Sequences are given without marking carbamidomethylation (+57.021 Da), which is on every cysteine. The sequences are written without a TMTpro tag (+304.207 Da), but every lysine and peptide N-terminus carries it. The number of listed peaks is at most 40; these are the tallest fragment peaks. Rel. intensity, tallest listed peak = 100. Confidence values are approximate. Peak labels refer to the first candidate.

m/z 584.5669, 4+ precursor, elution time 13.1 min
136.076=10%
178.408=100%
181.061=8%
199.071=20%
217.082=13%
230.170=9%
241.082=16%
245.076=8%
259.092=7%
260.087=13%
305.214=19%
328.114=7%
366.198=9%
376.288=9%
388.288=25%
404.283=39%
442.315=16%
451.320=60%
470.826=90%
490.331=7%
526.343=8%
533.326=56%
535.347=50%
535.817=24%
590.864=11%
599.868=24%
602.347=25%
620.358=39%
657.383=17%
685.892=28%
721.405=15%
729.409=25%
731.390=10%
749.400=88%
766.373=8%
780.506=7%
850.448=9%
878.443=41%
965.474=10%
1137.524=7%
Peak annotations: [(199.071, "ES-H2O internal"), (217.082, "ES internal"), (241.082, "EE-H2O internal"), (245.076, "DE internal"), (259.092, "EE internal"), (260.087, "SGD internal"), (305.214, "whole tag"), (376.288, "a1"), (404.283, "b1"), (442.315, "y2++"), (451.320, "y1"), (470.826, "y3++"), (490.331, "GK internal"), (526.343, "y4-H2O++"), (533.326, "b2"), (535.347, "y4++"), (590.864, "y5-H2O++"), (599.868, "y5++"), (602.347, "b3-H2O"), (620.358, "b3"), (657.383, "y6++"), (685.892, "y7++"), (721.405, "a4"), (729.409, "y8++"), (731.390, "b4-H2O"), (749.400, "b4"), (850.448, "a5"), (878.443, "b5"), (965.474, "b6"), (1137.524, "b8")]
Best match: VESEESGDEEGKK
ID confidence: 99%
Calculated monoisotopic mass: 2334.2372 Da; Cleavages seen: 12 of 12; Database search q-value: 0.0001; Protein: Protein phosphatase 1 regulatory subunit 7 (PPP1R7, Q15435); Organism: Homo sapiens; Precursor neutral mass: 2334.238 Da

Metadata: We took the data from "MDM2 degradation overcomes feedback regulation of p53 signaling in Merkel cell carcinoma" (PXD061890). The sample was obtained from Homo sapiens. Digest: trypsin. Measured on Orbitrap Fusion Lumos (HCD).